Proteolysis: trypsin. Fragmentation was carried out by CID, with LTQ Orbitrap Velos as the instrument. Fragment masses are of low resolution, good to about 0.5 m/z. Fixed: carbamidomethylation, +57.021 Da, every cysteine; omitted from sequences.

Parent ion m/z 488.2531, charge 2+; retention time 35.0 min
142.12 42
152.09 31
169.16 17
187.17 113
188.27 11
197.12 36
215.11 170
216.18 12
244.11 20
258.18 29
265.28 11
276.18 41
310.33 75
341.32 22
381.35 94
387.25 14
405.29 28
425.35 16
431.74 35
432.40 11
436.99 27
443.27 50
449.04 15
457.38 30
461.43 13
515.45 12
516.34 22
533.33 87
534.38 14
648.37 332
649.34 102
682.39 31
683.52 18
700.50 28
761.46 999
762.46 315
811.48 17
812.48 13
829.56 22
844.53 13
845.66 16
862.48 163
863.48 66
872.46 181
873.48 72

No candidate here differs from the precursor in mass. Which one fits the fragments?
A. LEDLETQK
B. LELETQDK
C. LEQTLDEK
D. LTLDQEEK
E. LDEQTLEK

Answer: D, LTLDQEEK.

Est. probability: 0.99
Annotated peaks: 761.46 = y6, 648.37 = y5, 762.46 = y6 isotope, 215.11 = b2, 862.48 = y7, 187.17 = a2, 649.34 = y5 isotope, 381.35 = y6++, 533.33 = y4, 310.33 = b3-H2O, 863.48 = y7 isotope, 443.27 = b4, 276.18 = y2, 197.12 = b2-H2O, 431.74 = y7++, 682.39 = b6-H2O, 405.29 = y3, 700.50 = b6, 516.34 = y4-NH3, 829.56 = b7, 683.52 = b6-H2O isotope, 811.48 = b7-H2O, 425.35 = b4-H2O, 534.38 = y4 isotope